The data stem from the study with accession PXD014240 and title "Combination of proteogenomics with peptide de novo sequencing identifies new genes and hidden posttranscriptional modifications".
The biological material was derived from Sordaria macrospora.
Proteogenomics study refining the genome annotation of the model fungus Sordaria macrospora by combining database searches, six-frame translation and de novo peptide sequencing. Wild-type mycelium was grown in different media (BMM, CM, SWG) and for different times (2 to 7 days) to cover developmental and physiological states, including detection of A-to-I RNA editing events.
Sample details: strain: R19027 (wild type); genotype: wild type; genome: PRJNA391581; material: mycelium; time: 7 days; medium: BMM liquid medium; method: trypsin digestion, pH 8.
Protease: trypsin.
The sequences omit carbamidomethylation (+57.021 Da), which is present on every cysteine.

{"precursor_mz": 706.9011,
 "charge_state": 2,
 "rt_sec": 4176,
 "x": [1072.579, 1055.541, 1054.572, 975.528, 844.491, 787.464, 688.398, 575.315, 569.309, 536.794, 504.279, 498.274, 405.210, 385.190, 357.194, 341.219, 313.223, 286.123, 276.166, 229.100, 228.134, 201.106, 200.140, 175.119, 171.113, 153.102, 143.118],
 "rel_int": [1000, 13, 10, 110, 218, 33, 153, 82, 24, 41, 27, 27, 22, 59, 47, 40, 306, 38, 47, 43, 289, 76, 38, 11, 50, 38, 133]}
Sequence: LGGIPMGVIAVETR
Reliability: 0.99
PTMs: none | Theoretical neutral mass: 1411.7857 Da | Precursor mass error: +1.4 ppm | Cleavages seen: 12 of 13 | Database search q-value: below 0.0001 | From protein: Biotin carboxylase (SMACR_09567, A0A8S8ZG96) | Residues: 1907-1920 | Taxon: Sordaria macrospora | Precursor neutral mass: 1411.788 Da | Order not shown by the fragments: L1-G2
Fragment matches: 143.118: a2; 153.102: b2-H2O; 171.113: b2; 175.119: y1; 200.140: a3; 201.106: internal PM-CO; 228.134: b3; 229.100: internal PM; 276.166: y2; 286.123: internal PMG; 313.223: a4; 341.219: b4; 385.190: internal PMGV; 405.210: y3; 498.274: internal PMGVI; 504.279: y4; 536.794: y10 2+; 569.309: b6; 575.315: y5; 688.398: y6; 787.464: y7; 844.491: y8; 975.528: y9; 1054.572: y10-H2O; 1072.579: y10